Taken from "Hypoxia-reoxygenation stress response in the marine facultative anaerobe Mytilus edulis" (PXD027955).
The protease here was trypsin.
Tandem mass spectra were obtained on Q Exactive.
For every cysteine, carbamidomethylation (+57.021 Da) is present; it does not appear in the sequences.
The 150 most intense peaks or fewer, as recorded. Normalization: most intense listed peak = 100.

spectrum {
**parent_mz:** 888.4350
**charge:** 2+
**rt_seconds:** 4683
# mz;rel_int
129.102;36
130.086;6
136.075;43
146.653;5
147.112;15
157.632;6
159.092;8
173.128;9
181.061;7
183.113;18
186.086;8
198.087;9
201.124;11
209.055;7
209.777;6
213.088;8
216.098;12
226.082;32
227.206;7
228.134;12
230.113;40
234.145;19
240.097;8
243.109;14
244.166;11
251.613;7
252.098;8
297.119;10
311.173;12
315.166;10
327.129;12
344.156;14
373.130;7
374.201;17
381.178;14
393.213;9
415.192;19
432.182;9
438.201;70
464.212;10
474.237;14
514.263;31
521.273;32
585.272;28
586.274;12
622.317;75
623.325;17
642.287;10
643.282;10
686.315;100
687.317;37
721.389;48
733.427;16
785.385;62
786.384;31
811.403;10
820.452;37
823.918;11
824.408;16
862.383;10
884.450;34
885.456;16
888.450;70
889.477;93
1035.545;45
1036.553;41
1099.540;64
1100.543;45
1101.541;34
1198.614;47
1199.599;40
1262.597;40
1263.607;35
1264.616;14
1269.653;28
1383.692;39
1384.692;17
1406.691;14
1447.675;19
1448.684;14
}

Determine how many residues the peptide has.
16 amino acid residues.

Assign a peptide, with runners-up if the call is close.
VTQNAYSQVVTFGM[Oxidation]SK, high, 99%

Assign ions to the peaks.
147.112: y1 +K
234.145: y2 +S
381.178: y3 +M[Oxidation]
438.201: y4 +G
585.272: y5 +F
686.315: y6 +T
785.385: y7 +V
884.450: y8 +V
1099.540: y10 +SQ
1262.597: y11 +Y
1447.675: y13 +NA
201.124: b2 +VT
514.263: b5 +QNA
129.102: y1-H2O
130.086: y1-NH3
374.201: y4-CH4SO
521.273: y5-CH4SO
622.317: y6-CH4SO
721.389: y7-CH4SO
820.452: y8-CH4SO
1035.545: y10-CH4SO
1198.614: y11-CH4SO
1383.692: y13-CH4SO
183.113: b2-H2O
311.173: b3-H2O
173.128: a2
186.086: NA internal
198.087: SQ-H2O internal
216.098: SQ internal
228.134: QV internal
230.113: TQ internal
243.109: QN internal
315.166: SQV internal
344.156: TQN internal
415.192: TQNA internal
136.075: imm(Y)
586.274: y5 13C
623.325: y6-CH4SO 13C
687.317: y6 13C
786.384: y7 13C
885.456: y8 13C
1036.553: y10-CH4SO 13C
1100.543: y10 13C
1101.541: y10 13C2
1263.607: y11 13C
1264.616: y11 13C2
1384.692: y13-CH4SO 13C
1448.684: y13 13C

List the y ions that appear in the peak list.
y1, y2, y3, y4, y5, y6, y7, y8, y10, y11 and y13.